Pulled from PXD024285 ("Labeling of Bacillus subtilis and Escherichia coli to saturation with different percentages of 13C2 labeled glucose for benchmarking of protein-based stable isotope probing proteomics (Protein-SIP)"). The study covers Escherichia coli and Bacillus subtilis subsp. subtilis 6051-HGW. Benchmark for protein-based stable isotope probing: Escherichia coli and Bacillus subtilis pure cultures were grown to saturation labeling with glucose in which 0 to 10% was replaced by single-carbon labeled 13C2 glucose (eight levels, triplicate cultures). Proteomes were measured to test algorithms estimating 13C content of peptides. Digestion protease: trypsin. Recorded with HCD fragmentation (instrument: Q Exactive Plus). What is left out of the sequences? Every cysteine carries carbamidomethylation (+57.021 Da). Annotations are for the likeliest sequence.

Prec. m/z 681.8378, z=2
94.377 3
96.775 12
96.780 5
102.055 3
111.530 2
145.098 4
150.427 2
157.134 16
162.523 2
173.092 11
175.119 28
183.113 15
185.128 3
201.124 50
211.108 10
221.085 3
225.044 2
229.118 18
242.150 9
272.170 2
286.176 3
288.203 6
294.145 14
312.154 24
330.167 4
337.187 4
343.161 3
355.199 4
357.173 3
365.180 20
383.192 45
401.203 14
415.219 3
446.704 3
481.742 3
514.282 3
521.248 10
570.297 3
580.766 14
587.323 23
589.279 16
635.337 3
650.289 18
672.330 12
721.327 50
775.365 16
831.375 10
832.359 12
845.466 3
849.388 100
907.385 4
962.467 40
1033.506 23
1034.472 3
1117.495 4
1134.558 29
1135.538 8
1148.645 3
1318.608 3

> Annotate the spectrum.
102.06,a1
145.10,internal TA-28
157.13,internal AI-28
173.09,internal TA
175.12,y1
185.13,internal AI
201.12,a2
211.11,b2-18
229.12,b2
242.15,internal IQ
286.18,internal TAI
312.15,b3-18
330.17,b3
383.19,b4-18
401.20,b4
481.74,y8^2+
514.28,b5
521.25,y4
650.29,y5
721.33,y6
831.38,y7-18
832.36,y7-17
849.39,y7
962.47,y8
1033.51,y9
1134.56,y10

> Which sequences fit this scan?
* EVTAIQAENMTR, probability 99%

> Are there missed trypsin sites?
The peptide contains none.

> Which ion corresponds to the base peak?
The peak at m/z 849.388 is the ion y7, which here means the last 7 residues (QAENMTR), charge 1+.